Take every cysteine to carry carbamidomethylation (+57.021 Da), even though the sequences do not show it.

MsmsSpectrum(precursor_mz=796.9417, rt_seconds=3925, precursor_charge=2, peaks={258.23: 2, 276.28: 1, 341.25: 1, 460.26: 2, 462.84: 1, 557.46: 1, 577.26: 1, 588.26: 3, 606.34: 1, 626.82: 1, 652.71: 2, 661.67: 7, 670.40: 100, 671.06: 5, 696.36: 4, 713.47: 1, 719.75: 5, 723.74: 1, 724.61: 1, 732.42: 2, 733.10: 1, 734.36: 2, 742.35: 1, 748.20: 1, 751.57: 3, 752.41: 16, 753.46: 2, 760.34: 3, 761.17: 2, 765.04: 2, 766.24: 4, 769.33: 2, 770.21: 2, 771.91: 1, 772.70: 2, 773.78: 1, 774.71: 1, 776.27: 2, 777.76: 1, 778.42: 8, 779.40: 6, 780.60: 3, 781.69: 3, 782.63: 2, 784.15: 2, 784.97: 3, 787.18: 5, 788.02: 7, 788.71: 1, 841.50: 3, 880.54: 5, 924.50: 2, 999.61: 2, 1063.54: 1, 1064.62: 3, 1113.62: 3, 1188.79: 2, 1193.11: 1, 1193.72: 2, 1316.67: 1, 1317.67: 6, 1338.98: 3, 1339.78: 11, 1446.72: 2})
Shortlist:
#1 GPVPENLK[+6.0201]PLMEEK[+6.0201], likely, 75%
#2 none of these, long shot, 25%
Precursor neutral mass: 1591.869 Da
Ion assignments: {"670.40": "y11++", "752.41": "y6", "753.46": "y6 M+1", "788.02": "precursor-H2O++", "841.50": "b8", "999.61": "y8", "1113.62": "y9", "1339.78": "y11"}

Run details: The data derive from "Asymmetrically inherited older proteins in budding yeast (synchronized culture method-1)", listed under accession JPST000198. Sample origin: Saccharomyces cerevisiae. Conditions of this sample: material: daughter cells; treatment: alpha-factor synchronization; time: one cell cycle after G1 release; fraction: fraction 6. Proteolytic enzyme: trypsin. Note that the instrument was LTQ Orbitrap. Low-resolution MS/MS; allow 0.5 m/z on fragment masses.